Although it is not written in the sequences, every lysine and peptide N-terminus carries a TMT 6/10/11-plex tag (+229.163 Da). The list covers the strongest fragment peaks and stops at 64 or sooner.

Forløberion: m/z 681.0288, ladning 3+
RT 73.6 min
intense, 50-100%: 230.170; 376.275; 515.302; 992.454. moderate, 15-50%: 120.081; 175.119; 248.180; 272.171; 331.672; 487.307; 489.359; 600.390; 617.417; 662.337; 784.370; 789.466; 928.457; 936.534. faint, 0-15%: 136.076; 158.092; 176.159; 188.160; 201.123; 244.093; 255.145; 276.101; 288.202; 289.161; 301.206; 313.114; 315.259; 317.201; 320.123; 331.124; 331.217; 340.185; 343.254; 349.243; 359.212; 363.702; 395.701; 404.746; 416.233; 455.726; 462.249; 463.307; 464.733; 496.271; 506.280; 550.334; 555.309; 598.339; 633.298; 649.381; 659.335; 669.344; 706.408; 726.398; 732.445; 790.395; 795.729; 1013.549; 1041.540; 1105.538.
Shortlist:
1) EGVM[+15.9949]QSDLFGDQLK 99%
Modified residues: oxidation on M4 | Theoretical neutral mass: 2040.0603 Da | Protein's organism: Drosophila melanogaster | Order not shown by the fragments: S6-D7
Fragment ions: imm. F (120.081); whole tag (230.170); DQ internal (244.093); M[+15.9949]Q internal (276.101); QSD-H2O internal (313.114); FGD internal (320.123); QSD internal (331.124); a1 (331.217); b1 (359.212); y1 (376.275); b2 (416.233); a3 (487.307); y2 (489.359); b3 (515.302); b4-CH4SO (598.339); y3-NH3 (600.390); y3 (617.417); b4 (662.337); b5-CH4SO (726.398); y4 (732.445); y5 (789.466); b5 (790.395); b7-CH4SO (928.457); y6 (936.534); b7 (992.454); b8-CH4SO (1041.540); b8 (1105.538)

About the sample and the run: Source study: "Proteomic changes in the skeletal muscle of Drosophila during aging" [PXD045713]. Organism(s): Drosophila melanogaster. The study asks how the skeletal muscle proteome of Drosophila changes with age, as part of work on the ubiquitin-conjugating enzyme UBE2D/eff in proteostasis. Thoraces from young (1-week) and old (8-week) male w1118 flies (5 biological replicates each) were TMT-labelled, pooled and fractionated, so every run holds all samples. The protease here was trypsin. Setup: Orbitrap Fusion, HCD.